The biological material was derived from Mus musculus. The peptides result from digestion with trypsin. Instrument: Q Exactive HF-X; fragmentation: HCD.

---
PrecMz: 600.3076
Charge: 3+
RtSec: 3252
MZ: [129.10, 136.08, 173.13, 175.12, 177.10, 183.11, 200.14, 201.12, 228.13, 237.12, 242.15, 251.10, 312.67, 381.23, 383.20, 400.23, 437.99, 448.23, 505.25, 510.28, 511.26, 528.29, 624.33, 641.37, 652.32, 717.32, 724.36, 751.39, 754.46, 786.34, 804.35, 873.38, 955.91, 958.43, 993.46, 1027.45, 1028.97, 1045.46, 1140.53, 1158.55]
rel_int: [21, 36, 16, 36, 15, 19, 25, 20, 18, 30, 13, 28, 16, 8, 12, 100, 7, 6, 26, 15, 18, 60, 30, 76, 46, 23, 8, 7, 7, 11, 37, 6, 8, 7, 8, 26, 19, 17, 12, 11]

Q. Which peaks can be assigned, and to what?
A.
175.12: y1
400.23: y3
528.29: y4
641.37: y5
754.46: y6
717.32: b6
804.35: b7
958.43: b9
1045.46: b10
1158.55: b11
383.20: y3-NH3
510.28: y4-H2O
511.26: y4-NH3
786.34: b7-H2O
1027.45: b10-H2O
1140.53: b11-H2O
251.10: a2
173.13: internal LS-CO
183.11: internal LS-H2O
201.12: internal LS
242.15: internal IQ
136.08: imm. Y

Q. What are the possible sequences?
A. DYTSHLSPGSIIQPQR [99%]

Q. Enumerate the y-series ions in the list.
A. y1, y3, y4, y5 and y6.

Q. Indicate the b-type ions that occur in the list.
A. b6, b7, b9, b10 and b11.